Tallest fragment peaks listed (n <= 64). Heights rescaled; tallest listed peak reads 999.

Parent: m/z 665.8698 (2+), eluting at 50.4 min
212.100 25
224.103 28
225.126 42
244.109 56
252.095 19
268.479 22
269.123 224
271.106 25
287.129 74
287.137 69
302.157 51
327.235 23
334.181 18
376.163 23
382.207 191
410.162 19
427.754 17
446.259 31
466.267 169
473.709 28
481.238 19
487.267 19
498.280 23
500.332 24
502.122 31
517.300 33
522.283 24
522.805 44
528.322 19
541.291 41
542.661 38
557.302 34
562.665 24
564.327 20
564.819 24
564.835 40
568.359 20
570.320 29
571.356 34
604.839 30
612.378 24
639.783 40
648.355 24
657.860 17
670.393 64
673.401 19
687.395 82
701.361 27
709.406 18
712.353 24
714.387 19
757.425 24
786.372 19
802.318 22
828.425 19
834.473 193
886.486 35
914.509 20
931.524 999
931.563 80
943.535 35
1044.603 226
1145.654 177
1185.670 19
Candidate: NATLPFGLALADK
How sure: 99%
Alternative assignments: none
Molecular formula: C61H99N15O18
Explained intensity: 65%
Backbone bonds with an ion: 8 of 12
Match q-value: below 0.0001
Protein match: Alanine dehydrogenase (CCNA_03689, A0A0H3CC84)
Location: 315-327
Protein's organism: Caulobacter vibrioides
Termini: one end was not made by the enzyme
Ions assigned: 446.259 = y(4)+, 517.300 = y(5)+, 687.395 = y(7)+, 834.473 = y(8)+, 931.524 = y(9)+, 466.267 = y(9)++, 1044.603 = y(10)+, 522.805 = y(10)++, 1145.654 = y(11)+, 287.137 = b(3)+, 701.361 = b(7)+, 612.378 = y(6)-H2O+, 914.509 = y(9)-NH3+, 564.327 = y(11)-H2O++, 564.819 = y(11)-NH3++, 269.123 = b(3)-H2O+, 382.207 = b(4)-H2O+

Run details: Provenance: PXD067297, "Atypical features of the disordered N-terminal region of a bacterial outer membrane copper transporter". The sample is from Caulobacter vibrioides NA1000. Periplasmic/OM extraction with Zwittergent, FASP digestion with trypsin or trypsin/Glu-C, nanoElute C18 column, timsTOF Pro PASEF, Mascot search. The sample: strain: NA1000; medium: PYE. Proteins were cut into peptides with trypsin. The experiment used timsTOF Pro as its mass spectrometer.